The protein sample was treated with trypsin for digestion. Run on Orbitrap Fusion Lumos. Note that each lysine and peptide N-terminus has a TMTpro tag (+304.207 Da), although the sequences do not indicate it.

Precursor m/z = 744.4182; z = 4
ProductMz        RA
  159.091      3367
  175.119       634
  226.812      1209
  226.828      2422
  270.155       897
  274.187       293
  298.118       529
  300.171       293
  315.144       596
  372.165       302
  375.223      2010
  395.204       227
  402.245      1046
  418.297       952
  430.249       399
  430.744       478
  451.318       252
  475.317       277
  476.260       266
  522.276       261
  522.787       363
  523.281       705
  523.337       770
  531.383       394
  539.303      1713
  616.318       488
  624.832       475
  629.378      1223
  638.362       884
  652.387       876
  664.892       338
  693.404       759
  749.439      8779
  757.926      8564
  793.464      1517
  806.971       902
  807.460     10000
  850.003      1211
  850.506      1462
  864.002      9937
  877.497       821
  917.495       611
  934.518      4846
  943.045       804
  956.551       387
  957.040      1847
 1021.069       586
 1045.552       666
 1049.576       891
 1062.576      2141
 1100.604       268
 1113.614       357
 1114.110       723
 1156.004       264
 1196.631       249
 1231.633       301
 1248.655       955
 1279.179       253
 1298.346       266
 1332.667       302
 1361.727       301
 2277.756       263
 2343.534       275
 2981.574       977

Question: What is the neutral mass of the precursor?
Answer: Mass (neutral) 2973.644 Da, computed as (m/z − 1.00728) × 4.

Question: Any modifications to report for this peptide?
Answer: No, nothing to report.

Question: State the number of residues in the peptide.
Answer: A total of 24 residues.

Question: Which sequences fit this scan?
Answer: LLTGLSRPDAGEVLWQGQPLHQVR, probability 99%

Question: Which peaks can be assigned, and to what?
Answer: 159.091 [immonium W] | 175.119 [y1] | 270.155 [y4++] | 274.187 [y2] | 300.171 [internal-LW] | 315.144 [internal-WQ] | 372.165 [internal-WQG] | 375.223 [y6++] | 402.245 [y3] | 418.297 [b1] | 430.744 [y7-NH3++] | 476.260 [internal-QPLH] | 522.276 [y4-NH3] | 523.281 [y9-NH3++] | 523.337 [b7++] | 531.383 [b2] | 539.303 [y4] | 616.318 [y10-NH3++] | 624.832 [y10++] | 629.378 [b9++] | 652.387 [y5] | 664.892 [b10++] | 693.404 [b11++] | 749.439 [y6] | 757.926 [b12++] | 807.460 [b13++] | 864.002 [b14++] | 877.497 [y7] | 917.495 [y8-NH3] | 934.518 [y8] | 957.040 [b15++] | 1021.069 [b16++] | 1045.552 [y9-NH3] | 1049.576 [b17++] | 1062.576 [y9] | 1113.614 [b18++] | 1114.110 [b18++ 13C] | 1231.633 [y10-NH3] | 1248.655 [y10] | 1279.179 [y23++] | 1361.727 [y11]

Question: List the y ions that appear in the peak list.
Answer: y1, y2, y3, y4, y5, y6, y7, y8, y9, y10, y11 and y23.

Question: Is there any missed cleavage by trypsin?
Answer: None.